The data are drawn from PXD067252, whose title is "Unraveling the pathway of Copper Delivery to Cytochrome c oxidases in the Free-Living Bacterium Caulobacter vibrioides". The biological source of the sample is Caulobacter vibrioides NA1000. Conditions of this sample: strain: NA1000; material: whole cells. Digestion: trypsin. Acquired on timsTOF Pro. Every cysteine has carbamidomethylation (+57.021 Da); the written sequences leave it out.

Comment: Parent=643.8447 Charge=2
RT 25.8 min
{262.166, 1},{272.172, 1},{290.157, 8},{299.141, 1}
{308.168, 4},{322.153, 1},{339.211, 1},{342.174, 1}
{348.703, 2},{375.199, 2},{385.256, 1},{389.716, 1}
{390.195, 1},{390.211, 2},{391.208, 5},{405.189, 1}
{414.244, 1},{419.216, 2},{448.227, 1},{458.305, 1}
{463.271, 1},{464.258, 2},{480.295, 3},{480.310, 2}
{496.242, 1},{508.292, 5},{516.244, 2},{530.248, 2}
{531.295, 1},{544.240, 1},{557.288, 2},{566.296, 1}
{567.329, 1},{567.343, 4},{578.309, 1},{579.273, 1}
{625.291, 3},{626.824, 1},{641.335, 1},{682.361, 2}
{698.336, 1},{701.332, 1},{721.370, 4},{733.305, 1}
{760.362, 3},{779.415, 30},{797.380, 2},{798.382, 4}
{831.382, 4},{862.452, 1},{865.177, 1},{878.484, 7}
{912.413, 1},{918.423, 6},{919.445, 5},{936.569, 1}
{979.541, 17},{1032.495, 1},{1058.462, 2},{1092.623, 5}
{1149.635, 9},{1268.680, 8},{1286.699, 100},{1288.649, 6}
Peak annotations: y5 567.33, y6 682.36, y7 779.42, y7 2+ 390.21, y8 878.48, y9 979.54, y10 1092.62, y11 1149.64, b3 308.17, b5 508.29, b9 862.45, b3-H2O 290.16, b4-H2O 391.21, a5 480.30, precursor 1286.70
Peptide: HGLTVPDAALHR
Conf.: fairly high
PTMs: none
Error: -11.1 ppm
Matched intensity: 66%
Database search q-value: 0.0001
From protein: Tryptophan 2,3-dioxygenase (kynA, Q9A4E8)
Protein positions: 160-171
Protein's organism: Caulobacter vibrioides
Measured neutral mass: 1285.675 Da